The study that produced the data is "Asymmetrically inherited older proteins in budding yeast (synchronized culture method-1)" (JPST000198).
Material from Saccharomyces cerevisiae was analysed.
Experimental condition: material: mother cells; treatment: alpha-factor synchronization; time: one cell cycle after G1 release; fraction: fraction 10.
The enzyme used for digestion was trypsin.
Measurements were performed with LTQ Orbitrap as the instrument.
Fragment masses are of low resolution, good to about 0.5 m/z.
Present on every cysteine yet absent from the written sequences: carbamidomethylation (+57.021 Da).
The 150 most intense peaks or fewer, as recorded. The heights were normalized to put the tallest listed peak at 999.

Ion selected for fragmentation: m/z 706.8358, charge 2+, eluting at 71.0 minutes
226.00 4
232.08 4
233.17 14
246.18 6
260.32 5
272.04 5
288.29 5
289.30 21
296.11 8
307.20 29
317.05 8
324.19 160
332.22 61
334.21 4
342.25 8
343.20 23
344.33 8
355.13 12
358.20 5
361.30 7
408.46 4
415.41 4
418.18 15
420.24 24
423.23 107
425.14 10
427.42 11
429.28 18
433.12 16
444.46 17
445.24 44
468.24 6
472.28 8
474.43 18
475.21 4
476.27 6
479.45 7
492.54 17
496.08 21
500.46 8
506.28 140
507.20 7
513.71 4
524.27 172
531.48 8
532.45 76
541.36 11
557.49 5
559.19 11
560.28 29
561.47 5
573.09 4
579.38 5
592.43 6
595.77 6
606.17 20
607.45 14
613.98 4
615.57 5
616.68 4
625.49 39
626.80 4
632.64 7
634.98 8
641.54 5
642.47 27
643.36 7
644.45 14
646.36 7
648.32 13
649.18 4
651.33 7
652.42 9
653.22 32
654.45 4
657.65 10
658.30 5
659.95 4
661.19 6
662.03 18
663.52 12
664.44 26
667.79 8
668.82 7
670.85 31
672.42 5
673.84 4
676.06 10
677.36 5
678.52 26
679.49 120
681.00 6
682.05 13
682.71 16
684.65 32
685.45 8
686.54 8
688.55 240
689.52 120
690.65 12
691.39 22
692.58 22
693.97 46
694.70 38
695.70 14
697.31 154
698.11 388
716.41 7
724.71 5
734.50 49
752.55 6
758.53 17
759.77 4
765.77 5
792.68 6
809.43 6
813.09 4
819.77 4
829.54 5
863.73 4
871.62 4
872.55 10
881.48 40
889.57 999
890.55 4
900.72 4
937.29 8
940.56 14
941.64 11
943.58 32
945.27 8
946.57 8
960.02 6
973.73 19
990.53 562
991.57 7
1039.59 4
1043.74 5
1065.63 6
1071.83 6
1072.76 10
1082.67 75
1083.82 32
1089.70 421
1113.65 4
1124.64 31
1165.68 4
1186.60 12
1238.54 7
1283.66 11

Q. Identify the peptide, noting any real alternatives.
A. YCVTPIFNENR
How sure: near certain

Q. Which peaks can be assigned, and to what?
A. y2+ = 289.30 | b2-NH3+ = 307.20 | b2+ = 324.19 | b3+ = 423.23 | y7++ = 445.24 | y8++ = 496.08 | b4-H2O+ = 506.28 | b4-H2O+ iso1 = 507.20 | b4+ = 524.27 | y4+ = 532.45 | y10++ = 625.49 | y5+ = 679.49 | prec-H2O++ = 698.11 | b6+ = 734.50 | b7+ = 881.48 | y7+ = 889.57 | y7+ iso1 = 890.55 | y8+ = 990.53 | y8+ iso1 = 991.57 | y9+ = 1089.70 | b9+ = 1124.64